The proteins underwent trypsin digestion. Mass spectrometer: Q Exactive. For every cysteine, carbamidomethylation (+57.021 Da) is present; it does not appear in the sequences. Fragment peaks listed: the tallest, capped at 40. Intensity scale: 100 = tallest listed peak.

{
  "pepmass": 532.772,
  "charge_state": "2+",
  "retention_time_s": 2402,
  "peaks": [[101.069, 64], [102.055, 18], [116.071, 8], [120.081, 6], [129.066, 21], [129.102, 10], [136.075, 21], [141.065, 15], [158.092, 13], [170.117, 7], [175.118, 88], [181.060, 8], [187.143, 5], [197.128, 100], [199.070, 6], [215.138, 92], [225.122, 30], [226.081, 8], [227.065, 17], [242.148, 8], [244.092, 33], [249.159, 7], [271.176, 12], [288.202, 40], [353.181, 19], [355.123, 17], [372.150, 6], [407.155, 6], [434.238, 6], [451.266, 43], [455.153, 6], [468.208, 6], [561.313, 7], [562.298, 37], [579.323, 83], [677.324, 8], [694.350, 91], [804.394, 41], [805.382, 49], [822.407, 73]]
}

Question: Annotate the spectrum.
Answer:
imm Q	101.07
a1	102.06
imm Y	136.08
y1-NH3	158.09
y1	175.12
a2	215.14
b2-H2O	225.12
int. LQ	242.15
int. QD	244.09
y2-NH3	271.18
y2	288.20
b3-H2O	353.18
int. QDQ	372.15
int. DQY	407.16
y3-NH3	434.24
y3	451.27
b4-H2O	468.21
y4-H2O	561.31
y4-NH3	562.30
y4	579.32
y5-NH3	677.32
y5	694.35
y6-H2O	804.39
y6-NH3	805.38
y6	822.41

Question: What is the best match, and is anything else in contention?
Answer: ELQDQYLR
Probability correct: 99%
Also possible: n/a

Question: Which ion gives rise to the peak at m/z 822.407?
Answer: Peak at m/z 822.407, assigned y6: the last 6 residues (QDQYLR), charge 1+.

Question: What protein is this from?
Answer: Protein GrpE (grpE, A0AA87NVC7, Treponema medium), residues 98 to 105.

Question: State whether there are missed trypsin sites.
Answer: No.

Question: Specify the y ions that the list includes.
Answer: y1, y2, y3, y4, y5 and y6.